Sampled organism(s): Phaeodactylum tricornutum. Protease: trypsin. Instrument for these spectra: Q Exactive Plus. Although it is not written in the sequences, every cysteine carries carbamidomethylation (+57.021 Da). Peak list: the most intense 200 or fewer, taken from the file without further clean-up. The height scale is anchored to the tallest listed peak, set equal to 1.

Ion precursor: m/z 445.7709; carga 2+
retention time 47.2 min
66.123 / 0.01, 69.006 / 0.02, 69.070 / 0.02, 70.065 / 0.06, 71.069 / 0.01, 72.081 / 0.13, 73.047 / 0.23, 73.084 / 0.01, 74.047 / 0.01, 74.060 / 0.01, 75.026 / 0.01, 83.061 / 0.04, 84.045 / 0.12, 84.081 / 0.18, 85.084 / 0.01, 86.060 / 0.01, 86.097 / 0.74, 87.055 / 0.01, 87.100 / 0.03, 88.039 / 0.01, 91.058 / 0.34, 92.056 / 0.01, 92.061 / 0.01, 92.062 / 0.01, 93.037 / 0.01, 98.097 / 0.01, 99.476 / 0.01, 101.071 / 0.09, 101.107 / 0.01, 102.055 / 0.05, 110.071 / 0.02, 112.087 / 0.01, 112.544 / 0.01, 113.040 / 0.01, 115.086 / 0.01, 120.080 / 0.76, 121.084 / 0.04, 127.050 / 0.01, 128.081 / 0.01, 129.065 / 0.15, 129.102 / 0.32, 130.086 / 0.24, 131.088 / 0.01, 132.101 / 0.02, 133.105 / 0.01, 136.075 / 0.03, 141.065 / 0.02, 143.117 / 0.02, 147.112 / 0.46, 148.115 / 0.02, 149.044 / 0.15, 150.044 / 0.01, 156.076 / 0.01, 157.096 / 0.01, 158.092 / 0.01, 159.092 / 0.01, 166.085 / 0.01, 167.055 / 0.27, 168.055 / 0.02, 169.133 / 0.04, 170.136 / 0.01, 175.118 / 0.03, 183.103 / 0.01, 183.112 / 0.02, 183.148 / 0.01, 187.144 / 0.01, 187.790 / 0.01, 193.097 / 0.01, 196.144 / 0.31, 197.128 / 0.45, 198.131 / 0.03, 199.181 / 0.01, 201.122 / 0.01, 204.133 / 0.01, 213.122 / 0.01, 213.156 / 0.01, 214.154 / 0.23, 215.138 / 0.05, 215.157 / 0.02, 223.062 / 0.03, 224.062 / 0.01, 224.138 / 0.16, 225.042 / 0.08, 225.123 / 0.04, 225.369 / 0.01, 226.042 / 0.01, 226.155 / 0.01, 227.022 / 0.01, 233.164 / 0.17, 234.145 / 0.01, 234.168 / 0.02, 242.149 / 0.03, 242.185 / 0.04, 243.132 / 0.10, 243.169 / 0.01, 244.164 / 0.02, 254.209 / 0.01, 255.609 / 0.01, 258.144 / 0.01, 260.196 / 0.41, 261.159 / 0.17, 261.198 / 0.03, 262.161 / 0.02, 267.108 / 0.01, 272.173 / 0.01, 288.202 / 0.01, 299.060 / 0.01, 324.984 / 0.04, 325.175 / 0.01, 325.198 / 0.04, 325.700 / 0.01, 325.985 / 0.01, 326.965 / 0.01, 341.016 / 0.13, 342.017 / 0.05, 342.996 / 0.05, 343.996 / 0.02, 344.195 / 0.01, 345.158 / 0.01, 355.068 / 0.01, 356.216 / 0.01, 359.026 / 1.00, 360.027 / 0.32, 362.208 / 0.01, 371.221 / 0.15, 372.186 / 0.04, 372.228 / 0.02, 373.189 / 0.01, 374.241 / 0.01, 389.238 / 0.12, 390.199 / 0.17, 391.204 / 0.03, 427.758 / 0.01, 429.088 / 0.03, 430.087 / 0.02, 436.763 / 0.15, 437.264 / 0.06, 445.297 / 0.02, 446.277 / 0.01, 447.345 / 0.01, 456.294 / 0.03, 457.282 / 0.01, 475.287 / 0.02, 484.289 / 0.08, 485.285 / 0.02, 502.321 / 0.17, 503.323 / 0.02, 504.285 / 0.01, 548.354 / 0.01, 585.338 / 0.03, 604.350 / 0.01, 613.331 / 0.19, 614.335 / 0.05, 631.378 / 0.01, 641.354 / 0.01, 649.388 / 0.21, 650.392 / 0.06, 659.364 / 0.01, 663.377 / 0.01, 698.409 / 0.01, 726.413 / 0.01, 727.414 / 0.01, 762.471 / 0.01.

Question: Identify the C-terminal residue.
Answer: It is lysine (K).

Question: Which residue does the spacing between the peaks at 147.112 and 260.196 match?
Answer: Gap of 113.084 observed, consistent with residue mass 113.084 for leucine or isoleucine (L/I).

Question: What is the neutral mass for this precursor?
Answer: With 1.00728 as the proton mass, (m/z − 1.00728) × 2 = 889.527 Da.

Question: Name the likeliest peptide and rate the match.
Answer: QIFLEIK
Confidence in the match: 0.99

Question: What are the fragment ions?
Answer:
immonium E-18 84.045
immonium K-17 84.081
immonium K-17 isotope 85.084
immonium L/I 86.097
immonium L/I isotope 87.100
a1 101.071
immonium K 101.107
immonium E 102.055
immonium F 120.080
immonium F isotope 121.084
y1-18 129.102
y1-17 130.086
y1-17 isotope 131.088
y1 147.112
y1 isotope 148.115
a2 214.154
int. LE-28 215.138
a2 isotope 215.157
b2-18 224.138
b2-17 225.123
int. IF-28 233.164
int. IF-28 isotope 234.168
b2 242.149
y2-18 242.185
int. LE 243.132
y2-17 243.169
y2 260.196
int. IF 261.159
y2 isotope 261.198
int. IF isotope 262.161
y5(2+) 325.198
y5(2+) isotope 325.700
int. LEI 356.216
b3-17 372.186
b3-17 isotope 373.189
int. IFL 374.241
y3 389.238
int. FLE 390.199
int. FLE isotope 391.204
parent-18(2+) 436.763
parent-18(2+) isotope 437.264
b4-18 484.289
y4 502.321
y4 isotope 503.323
b5-18 613.331
b5-18 isotope 614.335
y5-18 631.378
y5 649.388
y5 isotope 650.392
b6-18 726.413
b6-18 isotope 727.414
y6 762.471

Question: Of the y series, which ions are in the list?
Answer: y1, y2, y3, y4, y5 and y6.

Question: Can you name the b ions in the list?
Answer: b2.